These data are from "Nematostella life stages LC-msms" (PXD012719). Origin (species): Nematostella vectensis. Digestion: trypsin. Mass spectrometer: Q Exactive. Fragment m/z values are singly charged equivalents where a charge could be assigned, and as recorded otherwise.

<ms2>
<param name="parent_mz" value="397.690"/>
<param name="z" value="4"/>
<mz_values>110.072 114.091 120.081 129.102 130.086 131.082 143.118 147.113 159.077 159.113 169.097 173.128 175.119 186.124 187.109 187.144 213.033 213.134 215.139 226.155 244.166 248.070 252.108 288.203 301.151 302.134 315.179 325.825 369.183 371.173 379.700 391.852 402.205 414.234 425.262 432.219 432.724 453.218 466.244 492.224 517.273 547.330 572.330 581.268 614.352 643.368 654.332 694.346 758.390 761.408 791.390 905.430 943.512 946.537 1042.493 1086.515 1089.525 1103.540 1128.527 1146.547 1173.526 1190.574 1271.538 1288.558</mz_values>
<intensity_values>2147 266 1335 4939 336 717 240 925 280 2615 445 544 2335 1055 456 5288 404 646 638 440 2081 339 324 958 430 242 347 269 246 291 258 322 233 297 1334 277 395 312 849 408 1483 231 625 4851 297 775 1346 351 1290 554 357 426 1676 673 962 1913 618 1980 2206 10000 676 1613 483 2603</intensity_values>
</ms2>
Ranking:
1. LSVDMHNHHGAVDR [confident, 99%]
Share of listed intensity explained: 19%; Backbone bonds with an ion: 9 of 13; From protein: Uncharacterized protein (NEMVEDRAFT_v1g242245, A7S1R9); Protein positions: 301-314; Protein's organism: Nematostella vectensis; Observed mass: 1586.731 Da
Annotated peaks: immonium H = 110.072; a2 = 173.128; y1 = 175.119; y10+++ = 391.852; y8++ = 453.218; y13+++ = 492.224; y5 = 517.273; y6 = 654.332; y7 = 791.390; y8 = 905.430; y9 = 1042.493; y10 = 1173.526; y11-NH3 = 1271.538; y11 = 1288.558